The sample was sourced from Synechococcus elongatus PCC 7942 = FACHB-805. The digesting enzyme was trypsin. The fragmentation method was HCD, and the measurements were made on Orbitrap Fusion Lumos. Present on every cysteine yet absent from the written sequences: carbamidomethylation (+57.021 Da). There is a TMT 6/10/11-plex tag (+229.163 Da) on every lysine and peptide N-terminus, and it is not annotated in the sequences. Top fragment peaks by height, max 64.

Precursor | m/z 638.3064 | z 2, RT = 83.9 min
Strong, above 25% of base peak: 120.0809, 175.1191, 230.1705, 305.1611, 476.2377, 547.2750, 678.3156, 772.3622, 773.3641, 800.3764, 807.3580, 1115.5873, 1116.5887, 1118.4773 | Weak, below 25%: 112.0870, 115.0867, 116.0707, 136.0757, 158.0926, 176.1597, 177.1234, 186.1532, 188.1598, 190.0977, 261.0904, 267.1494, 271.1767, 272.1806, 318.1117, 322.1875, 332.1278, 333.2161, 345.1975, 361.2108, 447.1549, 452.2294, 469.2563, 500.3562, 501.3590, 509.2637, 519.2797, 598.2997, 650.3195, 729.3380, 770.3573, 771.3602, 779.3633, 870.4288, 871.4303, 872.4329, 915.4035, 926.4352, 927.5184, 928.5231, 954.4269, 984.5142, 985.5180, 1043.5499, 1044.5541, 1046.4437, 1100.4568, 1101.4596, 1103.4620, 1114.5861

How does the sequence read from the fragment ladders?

With a charge of 2+, the precursor at m/z 638.3064 amounts to 1274.598 Da as a neutral molecule.

y ladder as read from the C-terminus, with water plus a proton (19.018) as the base:
y1 175.1191: +156.1013 = R
y2 322.1875: +147.0684 = F
y3 469.2563: +147.0688 = F
y4 598.2997: +129.0434 = E
y5 729.3380: +131.0383 = M
y6 800.3764: +71.0384 = A
y7 915.4035: +115.0271 = D
Intact peptide (MH+) less the final y ion: 360.20 = M with the terminal +229.16

b ions in order from the N-terminus, measured from a proton (1.007):
b1 361.2108: +360.2035 = M with the terminal +229.16
b2 476.2377: +115.0269 = D
b3 547.2750: +71.0373 = A
b4 678.3156: +131.0406 = M
b5 807.3580: +129.0424 = E
b6 954.4269: +147.0689 = F
Last b ion to whole peptide (MH+, less water): 303.17 = a gap (could be F + R, in either order)

Matched to MDAMEFFR, 1274.599 Da calc.

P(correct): 0.99
Assigned peaks: imm(R-NH3) = 112.0870 | imm(F) = 120.0809 | y1-NH3 = 158.0926 | y1 = 175.1191 | cleaved tag = 230.1705 | ME internal = 261.0904 | y2-NH3 = 305.1611 | DAM internal = 318.1117 | y2 = 322.1875 | AME internal = 332.1278 | a1 = 333.2161 | b1 = 361.2108 | DAME internal = 447.1549 | y3-NH3 = 452.2294 | y3 = 469.2563 | b2 = 476.2377 | a3 = 519.2797 | b3 = 547.2750 | y4 = 598.2997 | a4 = 650.3195 | b4 = 678.3156 | y5 = 729.3380 | a5 = 779.3633 | y6 = 800.3764 | b5 = 807.3580 | y7 = 915.4035 | a6 = 926.4352 | b6 = 954.4269